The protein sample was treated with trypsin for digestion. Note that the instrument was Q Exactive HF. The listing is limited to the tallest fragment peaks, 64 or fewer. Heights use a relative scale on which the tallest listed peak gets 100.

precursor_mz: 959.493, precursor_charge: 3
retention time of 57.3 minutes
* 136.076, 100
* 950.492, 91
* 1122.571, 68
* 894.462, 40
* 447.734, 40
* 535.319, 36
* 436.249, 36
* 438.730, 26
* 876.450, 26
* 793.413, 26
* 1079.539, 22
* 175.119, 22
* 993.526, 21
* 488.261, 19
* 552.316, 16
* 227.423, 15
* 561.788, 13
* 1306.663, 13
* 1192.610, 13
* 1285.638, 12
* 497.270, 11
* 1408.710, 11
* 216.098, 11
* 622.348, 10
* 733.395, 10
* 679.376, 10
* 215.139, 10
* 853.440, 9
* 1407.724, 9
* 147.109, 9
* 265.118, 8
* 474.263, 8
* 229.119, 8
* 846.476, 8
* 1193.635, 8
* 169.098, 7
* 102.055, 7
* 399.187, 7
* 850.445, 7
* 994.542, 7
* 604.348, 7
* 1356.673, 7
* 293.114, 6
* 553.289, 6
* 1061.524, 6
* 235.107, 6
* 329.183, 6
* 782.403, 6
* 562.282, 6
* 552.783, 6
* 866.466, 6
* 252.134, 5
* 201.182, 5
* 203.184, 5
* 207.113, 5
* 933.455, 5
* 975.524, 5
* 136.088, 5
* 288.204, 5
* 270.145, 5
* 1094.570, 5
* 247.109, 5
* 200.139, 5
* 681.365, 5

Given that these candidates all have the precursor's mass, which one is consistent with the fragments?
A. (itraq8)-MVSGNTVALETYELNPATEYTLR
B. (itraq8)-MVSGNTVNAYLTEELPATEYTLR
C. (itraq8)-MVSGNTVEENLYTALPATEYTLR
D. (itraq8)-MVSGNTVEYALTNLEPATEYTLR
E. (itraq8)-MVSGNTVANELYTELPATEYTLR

Option D, (itraq8)-MVSGNTVEYALTNLEPATEYTLR. Number of matched b and y ions: 16 for A, 15 for B, 15 for C, 21 for D and 15 for E.

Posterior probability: 99%
Annotated peaks:
102.055: E immonium
136.076: Y immonium
169.098: internal-PA
175.119: y1
207.113: internal-YA-CO
215.139: internal-LT
216.098: internal-NT
229.119: internal-VE
235.107: internal-YA
247.109: internal-YT-H2O
252.134: internal-PAT-H2O
265.118: internal-YT
270.145: internal-PAT
288.204: y2
293.114: internal-EY
329.183: internal-LTN
399.187: internal-EPAT
436.249: b1
535.319: b2
552.316: y4
604.348: b3-H2O
622.348: b3
679.376: b4
681.365: y5
782.403: y6
793.413: b5
853.440: y7
866.466: a6
876.450: b6-H2O
894.462: b6
933.455: y8-NH3
950.492: y8
975.524: b7-H2O
993.526: b7
1061.524: y9-H2O
1079.539: y9
1122.571: b8
1192.610: y10
1285.638: b9
1306.663: y11
1356.673: b10
1407.724: y12